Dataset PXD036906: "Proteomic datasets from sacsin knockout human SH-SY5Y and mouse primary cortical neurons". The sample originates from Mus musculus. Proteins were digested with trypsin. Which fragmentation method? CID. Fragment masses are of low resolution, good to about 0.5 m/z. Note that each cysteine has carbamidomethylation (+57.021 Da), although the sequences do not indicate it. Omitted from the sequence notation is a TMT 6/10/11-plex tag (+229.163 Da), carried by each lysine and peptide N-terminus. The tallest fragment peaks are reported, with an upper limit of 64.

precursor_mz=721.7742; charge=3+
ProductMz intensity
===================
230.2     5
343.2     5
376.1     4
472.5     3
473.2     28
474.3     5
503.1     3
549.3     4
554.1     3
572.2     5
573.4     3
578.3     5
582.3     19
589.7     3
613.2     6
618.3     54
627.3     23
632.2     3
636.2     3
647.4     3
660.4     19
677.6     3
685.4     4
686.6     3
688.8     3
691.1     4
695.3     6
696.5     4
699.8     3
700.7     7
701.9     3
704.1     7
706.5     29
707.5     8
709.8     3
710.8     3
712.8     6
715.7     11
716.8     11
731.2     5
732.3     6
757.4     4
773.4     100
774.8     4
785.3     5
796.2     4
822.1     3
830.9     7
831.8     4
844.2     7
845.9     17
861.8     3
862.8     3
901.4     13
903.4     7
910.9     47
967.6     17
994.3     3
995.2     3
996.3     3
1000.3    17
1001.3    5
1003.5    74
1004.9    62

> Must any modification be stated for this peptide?
No reportable modification.

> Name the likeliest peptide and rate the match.
LCDLLGVPRPQLVPK
Reliability: confident

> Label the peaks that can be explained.
376.1 y1 | 473.2 y2 | 474.3 y2 13C | 503.1 b2 | 572.2 y3 | 582.3 y8++ | 618.3 b3 | 627.3 b9++ | 660.4 y10++ | 685.4 y4 | 715.7 parent-H2O+++ | 773.4 y12++ | 845.9 b13++ | 901.4 b6 | 910.9 y14++ | 1000.3 b7 | 1001.3 b7 13C